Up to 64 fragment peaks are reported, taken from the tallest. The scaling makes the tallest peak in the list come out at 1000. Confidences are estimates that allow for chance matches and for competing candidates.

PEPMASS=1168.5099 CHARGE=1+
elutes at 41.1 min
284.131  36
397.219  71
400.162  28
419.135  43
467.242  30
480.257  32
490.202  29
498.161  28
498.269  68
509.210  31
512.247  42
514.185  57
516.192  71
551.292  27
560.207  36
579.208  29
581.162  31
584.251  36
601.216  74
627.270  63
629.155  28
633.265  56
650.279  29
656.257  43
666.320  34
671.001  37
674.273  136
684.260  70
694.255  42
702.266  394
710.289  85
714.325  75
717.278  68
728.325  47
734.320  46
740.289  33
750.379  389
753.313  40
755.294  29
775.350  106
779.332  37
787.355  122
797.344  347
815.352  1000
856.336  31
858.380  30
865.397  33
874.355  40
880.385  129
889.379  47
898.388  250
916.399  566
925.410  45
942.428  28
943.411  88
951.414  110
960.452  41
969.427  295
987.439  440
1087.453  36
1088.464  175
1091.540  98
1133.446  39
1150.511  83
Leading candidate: TSDDPWLTAY
Probability correct: 99%
Alternative assignments: n/a
Chemical formula: C53H73N11O19 | Calculated mass: 1167.5084 Da | Precursor mass error: -5.0 ppm | Intensity explained: 67% | Cleavages seen: 7 of 9 | Order taken from the database: T1-D3
Assigned peaks: 815.352 is b7, 916.399 is b8, 987.439 is b9, 702.266 is b6, 750.379 is y6, 797.344 is b7-H2O, 969.427 is b9-H2O, 898.388 is b8-H2O, 674.273 is a6, 787.355 is a7, 1150.511 is prec-H2O, 397.219 is int PWL, 516.192 is b5, 684.260 is b6-H2O, 498.269 is int PWLT, 514.185 is int DDPW, 419.135 is b4, 512.247 is int DPWL, 865.397 is y7, 467.242 is y4

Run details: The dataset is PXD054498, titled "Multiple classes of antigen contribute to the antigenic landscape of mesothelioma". The specimen is from Homo sapiens. Protease treatment was omitted before the peptides were measured. Instrument = Bruker Daltonics timsTOF series.